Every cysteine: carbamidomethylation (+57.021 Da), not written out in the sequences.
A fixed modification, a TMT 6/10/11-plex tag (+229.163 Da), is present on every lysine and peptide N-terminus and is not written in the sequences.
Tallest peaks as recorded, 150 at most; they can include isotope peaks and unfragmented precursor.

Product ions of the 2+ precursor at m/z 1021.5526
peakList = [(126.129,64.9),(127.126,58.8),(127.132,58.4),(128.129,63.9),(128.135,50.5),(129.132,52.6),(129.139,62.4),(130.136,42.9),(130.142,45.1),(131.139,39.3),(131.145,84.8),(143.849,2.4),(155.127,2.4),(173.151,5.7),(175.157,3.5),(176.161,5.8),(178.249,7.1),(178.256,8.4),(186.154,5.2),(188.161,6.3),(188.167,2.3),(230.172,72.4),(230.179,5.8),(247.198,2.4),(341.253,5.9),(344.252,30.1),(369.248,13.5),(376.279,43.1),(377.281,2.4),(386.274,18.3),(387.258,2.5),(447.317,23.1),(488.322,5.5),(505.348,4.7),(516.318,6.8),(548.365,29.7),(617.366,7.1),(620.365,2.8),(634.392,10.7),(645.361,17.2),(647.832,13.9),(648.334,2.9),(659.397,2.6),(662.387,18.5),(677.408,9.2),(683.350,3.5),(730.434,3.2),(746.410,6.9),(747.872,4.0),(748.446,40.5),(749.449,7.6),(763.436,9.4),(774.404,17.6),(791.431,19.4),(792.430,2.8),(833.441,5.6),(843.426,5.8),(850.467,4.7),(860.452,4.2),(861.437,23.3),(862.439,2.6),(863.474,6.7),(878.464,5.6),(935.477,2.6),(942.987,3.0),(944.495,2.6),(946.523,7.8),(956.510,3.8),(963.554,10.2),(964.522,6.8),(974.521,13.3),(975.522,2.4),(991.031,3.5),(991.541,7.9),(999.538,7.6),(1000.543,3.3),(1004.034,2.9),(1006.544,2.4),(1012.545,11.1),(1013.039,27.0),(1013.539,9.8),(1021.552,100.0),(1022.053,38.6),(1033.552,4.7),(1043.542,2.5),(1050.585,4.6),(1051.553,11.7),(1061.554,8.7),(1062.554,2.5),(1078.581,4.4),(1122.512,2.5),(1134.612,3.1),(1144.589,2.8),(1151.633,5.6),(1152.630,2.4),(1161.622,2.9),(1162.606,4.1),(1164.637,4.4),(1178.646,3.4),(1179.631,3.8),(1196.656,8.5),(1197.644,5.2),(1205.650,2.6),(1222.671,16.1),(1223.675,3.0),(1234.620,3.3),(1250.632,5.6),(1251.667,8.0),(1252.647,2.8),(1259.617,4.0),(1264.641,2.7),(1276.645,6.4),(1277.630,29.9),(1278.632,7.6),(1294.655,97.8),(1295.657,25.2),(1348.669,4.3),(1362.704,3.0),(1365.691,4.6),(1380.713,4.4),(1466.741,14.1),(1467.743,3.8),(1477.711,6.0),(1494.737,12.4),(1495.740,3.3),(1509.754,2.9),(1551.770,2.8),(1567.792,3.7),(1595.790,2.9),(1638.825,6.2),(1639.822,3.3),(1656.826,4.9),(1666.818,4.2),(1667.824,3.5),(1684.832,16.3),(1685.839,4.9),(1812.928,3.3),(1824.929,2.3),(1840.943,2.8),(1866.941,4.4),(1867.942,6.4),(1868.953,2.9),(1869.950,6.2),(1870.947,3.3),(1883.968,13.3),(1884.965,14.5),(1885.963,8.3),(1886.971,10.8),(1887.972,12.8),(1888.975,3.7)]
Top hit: RFEESLSTDAETAK (near certain)
Modifications: only the fixed ones
Elemental formula: C82[13C]8H146N20[15N]2O31
Theoretical neutral mass: 2041.0733 Da
Mass error: +8.5 ppm
Backbone bonds with an ion: 13 of 13
Source protein: Small ribosomal subunit protein bS20 (rpsT, B8FUQ0)
Location: 34-47
Taxon: Desulfitobacterium hafniense
Measured neutral mass: 2041.091 Da
Peak identities:
| m/z | ion |
|---|---|
| 126.129 | reporter |
| 127.126 | reporter |
| 127.132 | reporter |
| 128.129 | reporter |
| 128.135 | reporter |
| 129.132 | reporter |
| 129.139 | reporter |
| 130.136 | reporter |
| 130.142 | reporter |
| 131.139 | reporter |
| 131.145 | reporter |
| 230.172 | whole tag |
| 376.279 | y(1) |
| 377.281 | y(1) isotope |
| 386.274 | b(1) |
| 447.317 | y(2) |
| 505.348 | a(2) |
| 516.318 | b(2)-NH3 |
| 548.365 | y(3) |
| 634.392 | a(3) |
| 645.361 | b(3)-NH3 |
| 647.832 | b(9)++ |
| 648.334 | b(9)++ isotope |
| 659.397 | y(4)-H2O |
| 662.387 | b(3) |
| 677.408 | y(4) |
| 683.350 | b(10)++ |
| 730.434 | y(5)-H2O |
| 747.872 | b(11)++ |
| 748.446 | y(5) |
| 749.449 | y(5) isotope |
| 763.436 | a(4) |
| 774.404 | b(4)-NH3 |
| 791.431 | b(4) |
| 792.430 | b(4) isotope |
| 850.467 | a(5) |
| 860.452 | b(5)-H2O |
| 861.437 | b(5)-NH3 |
| 862.439 | b(5)-NH3 isotope |
| 863.474 | y(6) |
| 878.464 | b(5) |
| 963.554 | a(6) |
| 964.522 | y(7) |
| 974.521 | b(6)-NH3 |
| 975.522 | b(6)-NH3 isotope |
| 991.541 | b(6) |
| 1012.545 | prec-H2O++ |
| 1013.039 | prec-NH3++ |
| 1013.539 | prec-NH3++ isotope |
| 1021.552 | prec++ |
| 1022.053 | prec++ isotope |
| 1033.552 | y(8)-H2O |
| 1050.585 | a(7) |
| 1051.553 | y(8) |
| 1061.554 | b(7)-NH3 |
| 1062.554 | b(7)-NH3 isotope |
| 1078.581 | b(7) |
| 1151.633 | a(8) |
| 1152.630 | a(8) isotope |
| 1161.622 | b(8)-H2O |
| 1162.606 | b(8)-NH3 |
| 1164.637 | y(9) |
| 1179.631 | b(8) |
| 1251.667 | y(10) |
| 1276.645 | b(9)-H2O |
| 1277.630 | b(9)-NH3 |
| 1278.632 | b(9)-NH3 isotope |
| 1294.655 | b(9) |
| 1295.657 | b(9) isotope |
| 1348.669 | b(10)-NH3 |
| 1362.704 | y(11)-H2O |
| 1365.691 | b(10) |
| 1380.713 | y(11) |
| 1466.741 | a(11) |
| 1467.743 | a(11) isotope |
| 1477.711 | b(11)-NH3 |
| 1494.737 | b(11) |
| 1495.740 | b(11) isotope |
| 1509.754 | y(12) |
| 1567.792 | a(12) |
| 1595.790 | b(12) |
| 1638.825 | y(13)-H2O |
| 1639.822 | y(13)-H2O isotope |
| 1656.826 | y(13) |
| 1666.818 | b(13) |
| 1667.824 | b(13) isotope |

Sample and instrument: Organism: Desulfitobacterium hafniense DCB-2. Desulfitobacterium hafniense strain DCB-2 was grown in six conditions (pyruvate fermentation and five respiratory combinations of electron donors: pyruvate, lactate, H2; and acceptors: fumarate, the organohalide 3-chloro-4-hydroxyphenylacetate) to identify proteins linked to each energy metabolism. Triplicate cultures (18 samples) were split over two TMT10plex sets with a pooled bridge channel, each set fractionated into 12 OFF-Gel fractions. The proteins were cleaved with trypsin. Note that the data were acquired on Orbitrap Fusion Lumos with HCD fragmentation.